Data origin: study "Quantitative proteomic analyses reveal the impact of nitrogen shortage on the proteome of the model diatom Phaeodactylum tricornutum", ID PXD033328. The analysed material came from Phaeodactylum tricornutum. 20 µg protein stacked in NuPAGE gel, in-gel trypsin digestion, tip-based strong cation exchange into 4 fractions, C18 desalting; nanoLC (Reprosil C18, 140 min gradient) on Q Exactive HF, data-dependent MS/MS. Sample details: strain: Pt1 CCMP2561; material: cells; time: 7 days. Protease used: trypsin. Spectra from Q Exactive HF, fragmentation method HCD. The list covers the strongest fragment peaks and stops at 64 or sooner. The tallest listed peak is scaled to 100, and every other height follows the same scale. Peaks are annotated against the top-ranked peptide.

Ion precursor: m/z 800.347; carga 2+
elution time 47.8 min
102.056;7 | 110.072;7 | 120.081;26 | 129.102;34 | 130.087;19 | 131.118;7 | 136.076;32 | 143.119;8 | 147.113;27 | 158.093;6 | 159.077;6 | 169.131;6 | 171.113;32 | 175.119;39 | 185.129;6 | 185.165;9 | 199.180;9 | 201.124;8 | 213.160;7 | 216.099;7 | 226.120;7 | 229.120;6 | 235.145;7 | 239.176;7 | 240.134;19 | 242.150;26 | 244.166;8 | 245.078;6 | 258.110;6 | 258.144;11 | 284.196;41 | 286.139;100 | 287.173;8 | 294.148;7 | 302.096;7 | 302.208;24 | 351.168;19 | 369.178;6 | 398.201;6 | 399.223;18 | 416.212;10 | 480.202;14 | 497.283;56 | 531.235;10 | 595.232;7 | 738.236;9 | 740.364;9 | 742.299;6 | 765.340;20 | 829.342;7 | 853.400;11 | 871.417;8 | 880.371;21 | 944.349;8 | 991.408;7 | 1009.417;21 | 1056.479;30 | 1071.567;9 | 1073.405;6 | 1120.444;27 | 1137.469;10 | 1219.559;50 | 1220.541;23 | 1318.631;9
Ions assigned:
  147.113 y1 +K
  294.148 y2 +M(+15.99)
  351.168 y3 +G
  595.232 y5 +DE
  742.299 y6 +F
  829.342 y7 +S
  944.349 y8 +D
  1073.405 y9 +E
  286.139 b3 +GDL
  399.223 b4 +L
  129.102 y1-H2O
  130.087 y1-NH3
  287.173 y3-CH4SO
  416.212 y4-CH4SO
  531.235 y5-CH4SO
  765.340 y7-CH4SO
  880.371 y8-CH4SO
  1137.469 y10-CH4SO
  258.144 a3
  302.096 int. DEG
  102.056 immonium E
  120.081 immonium F
Putative IDs:
- GDLLQEDSFDEGM(+15.99)K, 98%
Modifications: oxidation on M13
Matched intensity: 38%
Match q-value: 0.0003
Protein match: NAD-dependent epimerase/dehydratase domain-containing protein (PTTT1_LOCUS32753, A0A8J9S9Z5)
Taxon: Phaeodactylum tricornutum
Neutral mass: 1598.679 Da
Residues whose order the peaks leave open: G1-L3, D10-E11